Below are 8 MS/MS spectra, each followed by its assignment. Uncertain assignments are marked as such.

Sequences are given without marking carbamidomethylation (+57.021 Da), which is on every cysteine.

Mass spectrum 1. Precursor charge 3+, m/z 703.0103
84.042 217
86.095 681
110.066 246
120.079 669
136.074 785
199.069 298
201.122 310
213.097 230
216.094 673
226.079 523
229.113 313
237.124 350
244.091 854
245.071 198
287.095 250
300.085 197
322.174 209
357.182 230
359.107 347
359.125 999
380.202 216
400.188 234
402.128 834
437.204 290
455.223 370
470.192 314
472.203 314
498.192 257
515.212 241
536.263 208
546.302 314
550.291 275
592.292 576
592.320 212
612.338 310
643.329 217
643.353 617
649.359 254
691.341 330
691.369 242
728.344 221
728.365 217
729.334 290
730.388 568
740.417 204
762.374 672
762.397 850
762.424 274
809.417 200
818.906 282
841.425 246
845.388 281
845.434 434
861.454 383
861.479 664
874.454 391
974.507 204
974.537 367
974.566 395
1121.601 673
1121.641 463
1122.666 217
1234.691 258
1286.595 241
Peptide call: none found

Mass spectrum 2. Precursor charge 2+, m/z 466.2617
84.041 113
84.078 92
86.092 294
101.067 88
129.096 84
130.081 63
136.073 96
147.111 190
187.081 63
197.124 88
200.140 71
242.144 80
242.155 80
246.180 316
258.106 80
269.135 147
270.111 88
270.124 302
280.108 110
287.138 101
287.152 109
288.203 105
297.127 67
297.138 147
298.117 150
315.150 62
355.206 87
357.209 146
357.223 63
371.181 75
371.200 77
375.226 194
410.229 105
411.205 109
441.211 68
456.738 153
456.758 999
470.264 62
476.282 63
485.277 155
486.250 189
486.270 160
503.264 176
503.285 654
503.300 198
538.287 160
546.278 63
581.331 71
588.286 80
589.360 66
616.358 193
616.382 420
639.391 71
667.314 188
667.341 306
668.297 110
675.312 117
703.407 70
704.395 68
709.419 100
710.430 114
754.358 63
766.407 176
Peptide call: QWLQEVK selected as M+1, leaning
Annotated peaks: {"147.111": "y1", "246.180": "y2", "287.152": "a2", "297.138": "b2-H2O", "298.117": "b2-NH3", "315.150": "b2", "357.209": "y3-H2O", "375.226": "y3", "411.205": "b3-NH3", "456.758": "p-H2O²⁺", "470.264": "int LQEV", "485.277": "y4-H2O", "486.250": "y4-NH3", "503.285": "y4", "538.287": "b4-H2O", "616.358": "y5", "667.314": "b5-H2O", "668.297": "b5-NH3"}

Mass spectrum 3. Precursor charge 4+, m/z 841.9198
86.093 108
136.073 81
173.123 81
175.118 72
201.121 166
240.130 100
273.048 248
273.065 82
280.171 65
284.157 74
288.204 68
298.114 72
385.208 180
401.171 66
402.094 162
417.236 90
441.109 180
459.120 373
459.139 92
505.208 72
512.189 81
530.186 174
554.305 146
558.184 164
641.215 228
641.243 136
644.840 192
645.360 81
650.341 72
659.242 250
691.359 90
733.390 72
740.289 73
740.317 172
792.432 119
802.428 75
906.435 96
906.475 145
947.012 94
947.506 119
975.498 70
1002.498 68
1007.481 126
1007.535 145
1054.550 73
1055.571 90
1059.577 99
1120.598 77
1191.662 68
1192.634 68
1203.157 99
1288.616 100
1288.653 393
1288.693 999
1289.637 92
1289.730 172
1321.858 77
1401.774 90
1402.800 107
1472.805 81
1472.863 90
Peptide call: no reliable match

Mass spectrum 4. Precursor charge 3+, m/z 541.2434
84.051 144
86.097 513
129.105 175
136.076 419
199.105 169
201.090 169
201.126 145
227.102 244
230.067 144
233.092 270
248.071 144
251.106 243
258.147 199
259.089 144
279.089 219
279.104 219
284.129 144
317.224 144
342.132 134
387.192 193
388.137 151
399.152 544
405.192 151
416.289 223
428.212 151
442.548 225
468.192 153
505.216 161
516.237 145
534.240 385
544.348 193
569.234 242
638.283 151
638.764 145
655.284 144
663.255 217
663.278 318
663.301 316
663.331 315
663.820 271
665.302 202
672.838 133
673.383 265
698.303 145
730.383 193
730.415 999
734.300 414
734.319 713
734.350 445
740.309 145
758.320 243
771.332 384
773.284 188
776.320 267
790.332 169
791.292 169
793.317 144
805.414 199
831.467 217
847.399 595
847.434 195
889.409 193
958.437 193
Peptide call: YDPEGDNTGEQVAVK, fairly confident
Bonds covered: 7 of 14
Order taken from the database: Y1-D2, P3-N7, A13-K15
Annotated peaks: {"129.105": "y1-H2O", "136.076": "imm(Y)", "251.106": "a2", "279.104": "b2", "317.224": "y3", "342.132": "int DPE", "399.152": "int DPEG", "416.289": "y4", "544.348": "y5", "663.331": "y13-H2O²⁺", "663.820": "y13-NH3²⁺", "673.383": "y6", "730.415": "y7", "773.284": "b7-H2O", "791.292": "b7", "831.467": "y8"}

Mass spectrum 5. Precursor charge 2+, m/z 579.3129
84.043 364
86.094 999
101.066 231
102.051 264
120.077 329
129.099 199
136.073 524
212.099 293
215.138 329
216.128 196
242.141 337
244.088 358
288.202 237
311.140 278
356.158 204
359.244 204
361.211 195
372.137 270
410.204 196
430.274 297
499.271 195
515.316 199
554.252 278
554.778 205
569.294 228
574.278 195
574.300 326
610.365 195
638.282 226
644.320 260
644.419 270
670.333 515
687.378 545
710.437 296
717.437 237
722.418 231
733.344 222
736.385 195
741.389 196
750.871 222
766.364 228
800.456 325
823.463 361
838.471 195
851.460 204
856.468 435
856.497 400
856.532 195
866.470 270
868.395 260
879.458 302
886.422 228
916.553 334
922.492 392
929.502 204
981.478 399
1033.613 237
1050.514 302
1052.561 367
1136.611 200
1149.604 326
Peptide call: DLEALQAELR, tentative
Annotated peaks: {"84.043": "imm(E-H2O)", "86.094": "imm(L/I)", "288.202": "y2", "670.333": "b6", "741.389": "b7", "800.456": "y7", "929.502": "y8"}

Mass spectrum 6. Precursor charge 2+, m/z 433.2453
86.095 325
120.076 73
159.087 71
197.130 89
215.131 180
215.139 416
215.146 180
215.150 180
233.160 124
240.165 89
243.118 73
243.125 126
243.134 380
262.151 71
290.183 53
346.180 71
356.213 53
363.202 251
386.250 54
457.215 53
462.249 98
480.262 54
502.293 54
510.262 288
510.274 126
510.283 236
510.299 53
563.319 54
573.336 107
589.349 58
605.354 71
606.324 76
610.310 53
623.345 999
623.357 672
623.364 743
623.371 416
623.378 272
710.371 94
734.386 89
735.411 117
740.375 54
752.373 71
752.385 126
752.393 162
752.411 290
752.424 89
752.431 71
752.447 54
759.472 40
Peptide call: LELFTSR, fairly confident
Bonds covered: 5 of 6
Order taken from the database: S6-R7
Annotated peaks: {"86.095": "imm(L/I)", "215.139": "a2", "243.134": "b2", "262.151": "y2", "356.213": "b3", "363.202": "y3", "510.262": "y4", "606.324": "y5-NH3", "623.345": "y5", "734.386": "y6-H2O", "752.393": "y6"}

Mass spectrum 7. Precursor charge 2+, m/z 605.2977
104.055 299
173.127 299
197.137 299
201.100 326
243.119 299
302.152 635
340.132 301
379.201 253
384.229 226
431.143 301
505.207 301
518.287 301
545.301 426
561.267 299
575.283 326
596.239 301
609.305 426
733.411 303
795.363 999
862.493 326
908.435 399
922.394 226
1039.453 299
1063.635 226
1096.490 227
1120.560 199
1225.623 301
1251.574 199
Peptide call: LGMIDAFDEAK, tentative
Annotated peaks: {"104.055": "imm(M)", "302.152": "b3", "795.363": "y7", "908.435": "y8", "1096.490": "y10"}

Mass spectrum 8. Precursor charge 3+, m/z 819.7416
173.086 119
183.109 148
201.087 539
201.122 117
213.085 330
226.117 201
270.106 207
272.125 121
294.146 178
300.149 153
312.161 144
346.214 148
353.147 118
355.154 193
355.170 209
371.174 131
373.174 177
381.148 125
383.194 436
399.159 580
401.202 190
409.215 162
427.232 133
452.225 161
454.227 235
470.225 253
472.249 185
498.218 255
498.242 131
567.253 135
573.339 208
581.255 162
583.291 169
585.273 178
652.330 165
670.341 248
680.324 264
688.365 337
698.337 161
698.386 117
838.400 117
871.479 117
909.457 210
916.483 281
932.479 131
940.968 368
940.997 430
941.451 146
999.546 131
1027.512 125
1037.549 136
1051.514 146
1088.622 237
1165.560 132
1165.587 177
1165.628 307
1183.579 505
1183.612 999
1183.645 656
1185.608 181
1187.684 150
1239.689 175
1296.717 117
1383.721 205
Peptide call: no peptide assigned

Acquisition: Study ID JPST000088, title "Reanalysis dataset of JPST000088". Sampled organism(s): Homo sapiens. Raw data were re-searched with three search engines and a combined score under target-decoy FDR control. Runs are repeated analyses of the same fibroblast line, with no experimental groups. Digested with trypsin. The instrument in this experiment was TripleTOF 5600.